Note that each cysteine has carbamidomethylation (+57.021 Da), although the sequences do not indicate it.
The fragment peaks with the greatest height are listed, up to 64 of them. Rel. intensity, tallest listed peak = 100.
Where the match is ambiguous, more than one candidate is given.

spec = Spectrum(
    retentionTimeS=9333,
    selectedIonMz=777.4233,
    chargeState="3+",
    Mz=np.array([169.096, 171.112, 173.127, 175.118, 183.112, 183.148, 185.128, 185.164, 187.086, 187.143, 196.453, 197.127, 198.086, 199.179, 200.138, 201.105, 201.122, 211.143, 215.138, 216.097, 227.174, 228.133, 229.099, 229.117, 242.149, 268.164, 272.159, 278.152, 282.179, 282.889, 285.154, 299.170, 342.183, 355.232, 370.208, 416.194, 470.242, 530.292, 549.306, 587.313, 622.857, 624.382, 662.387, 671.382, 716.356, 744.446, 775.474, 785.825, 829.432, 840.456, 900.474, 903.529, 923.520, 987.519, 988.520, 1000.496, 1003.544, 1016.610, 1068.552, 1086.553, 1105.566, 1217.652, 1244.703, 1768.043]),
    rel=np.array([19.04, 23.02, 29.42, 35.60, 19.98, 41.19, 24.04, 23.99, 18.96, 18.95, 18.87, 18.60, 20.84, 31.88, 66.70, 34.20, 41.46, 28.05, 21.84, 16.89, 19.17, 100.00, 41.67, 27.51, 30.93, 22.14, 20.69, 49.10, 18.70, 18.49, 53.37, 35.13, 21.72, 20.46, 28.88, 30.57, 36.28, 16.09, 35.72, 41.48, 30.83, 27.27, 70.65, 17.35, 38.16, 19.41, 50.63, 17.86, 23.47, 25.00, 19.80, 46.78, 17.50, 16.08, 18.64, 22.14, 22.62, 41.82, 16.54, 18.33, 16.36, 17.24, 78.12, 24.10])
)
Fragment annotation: 198.086 is internal GGT-H2O, 200.138 is a2, 216.097 is internal GGT, 228.133 is b2, 242.149 is internal IAG, 272.159 is internal TGI, 278.152 is y2, 285.154 is b3, 299.170 is internal IAGG, 342.183 is internal PML, 355.232 is internal LQI, 416.194 is b4, 470.242 is internal PMLQ, 549.306 is y5, 622.857 is y11^2, 662.387 is y6, 775.474 is y7, 903.529 is y8, 1016.610 is y9, 1068.552 is b12-H2O, 1086.553 is b12, 1244.703 is y11
Potential peptides:
1) NLGMIAGGTGITPMLQIITAVMK | highly likely, 90%
Modified residues: none
Elemental formula: C102H180N26O29S3
Bonds covered: 10 of 22
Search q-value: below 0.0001
Source protein: NADH-cytochrome b5 reductase (CYB5R3, A0A671XFI9)
Location: 195-217

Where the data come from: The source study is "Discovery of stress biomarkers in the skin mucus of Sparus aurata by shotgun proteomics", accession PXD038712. The sample was sourced from Sparus aurata. Enzyme used for proteolysis: trypsin. MS instrument: Q Exactive.